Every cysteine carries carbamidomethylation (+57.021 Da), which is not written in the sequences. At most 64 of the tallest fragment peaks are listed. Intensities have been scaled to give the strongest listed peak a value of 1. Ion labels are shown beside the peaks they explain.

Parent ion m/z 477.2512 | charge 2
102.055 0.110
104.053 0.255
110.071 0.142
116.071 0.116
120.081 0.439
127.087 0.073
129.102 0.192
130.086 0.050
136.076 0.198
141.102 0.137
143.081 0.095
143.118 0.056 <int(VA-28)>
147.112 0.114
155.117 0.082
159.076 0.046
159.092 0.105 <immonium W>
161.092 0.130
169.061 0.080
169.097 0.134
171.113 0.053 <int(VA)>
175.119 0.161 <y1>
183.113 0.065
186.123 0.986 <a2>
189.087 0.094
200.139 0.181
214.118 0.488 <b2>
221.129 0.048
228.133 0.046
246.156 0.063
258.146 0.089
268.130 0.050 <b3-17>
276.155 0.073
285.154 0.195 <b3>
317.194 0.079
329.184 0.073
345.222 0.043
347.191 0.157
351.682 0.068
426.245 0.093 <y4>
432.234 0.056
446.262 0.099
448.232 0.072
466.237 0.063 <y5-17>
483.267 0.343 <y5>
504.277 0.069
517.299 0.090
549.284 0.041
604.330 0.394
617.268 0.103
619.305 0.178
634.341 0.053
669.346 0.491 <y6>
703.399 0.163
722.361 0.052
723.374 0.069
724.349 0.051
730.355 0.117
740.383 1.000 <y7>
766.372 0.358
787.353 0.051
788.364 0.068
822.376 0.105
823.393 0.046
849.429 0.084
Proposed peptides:
* NVAWGPGPR (confidence 98%)
Formula: C43H64N14O11; Calculated monoisotopic mass: 952.4879 Da; Precursor error: -0.1 ppm; Bond coverage: 5 of 8; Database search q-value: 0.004; Observed mass: 952.488 Da; Order taken from the database: N1-V2, P6-P8
Another precursor seems to contribute: NLWGHGDTTMAAR (3+, m/z 477.23): b2 228.133, y2 246.156, y3 317.194, y4 448.232, y5 549.284, y8 822.376

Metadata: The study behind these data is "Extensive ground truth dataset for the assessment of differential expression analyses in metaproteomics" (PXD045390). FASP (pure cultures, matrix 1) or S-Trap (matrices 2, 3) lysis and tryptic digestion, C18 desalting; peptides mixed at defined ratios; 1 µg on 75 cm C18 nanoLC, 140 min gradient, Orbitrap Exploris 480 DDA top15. The proteins underwent trypsin digestion. The fragmentation method was HCD, and the measurements were made on Orbitrap Exploris 480.